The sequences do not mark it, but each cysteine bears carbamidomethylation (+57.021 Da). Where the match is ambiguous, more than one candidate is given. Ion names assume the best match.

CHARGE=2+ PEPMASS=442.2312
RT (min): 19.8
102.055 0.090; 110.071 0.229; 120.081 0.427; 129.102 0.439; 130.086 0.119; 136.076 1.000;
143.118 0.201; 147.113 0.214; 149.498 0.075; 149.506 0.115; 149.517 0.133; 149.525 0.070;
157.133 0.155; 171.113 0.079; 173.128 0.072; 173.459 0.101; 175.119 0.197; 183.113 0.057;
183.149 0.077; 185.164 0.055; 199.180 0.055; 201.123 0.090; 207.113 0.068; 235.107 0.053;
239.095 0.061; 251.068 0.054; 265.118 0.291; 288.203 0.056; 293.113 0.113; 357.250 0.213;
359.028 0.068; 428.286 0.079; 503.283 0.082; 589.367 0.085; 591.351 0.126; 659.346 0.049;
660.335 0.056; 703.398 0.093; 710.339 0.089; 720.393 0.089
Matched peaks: 147.113 (y1), 357.250 (y3), 428.286 (y4), 591.351 (y5), 720.393 (y6), 293.113 (b2), 129.102 (y1-H2O), 130.086 (y1-NH3), 265.118 (a2), 102.055 (immonium E), 136.076 (immonium Y)
Proposed peptide: YEYAPIK (very high, 99%)
Theoretical neutral mass: 882.4487 Da; Error: -1.0 ppm; Explained intensity: 48%; Termini: one end was not made by the enzyme

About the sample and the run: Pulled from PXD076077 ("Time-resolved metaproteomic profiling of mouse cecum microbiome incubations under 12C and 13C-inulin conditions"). The protease used was trypsin. Spectra were acquired by HCD fragmentation; the instrument was Orbitrap Fusion.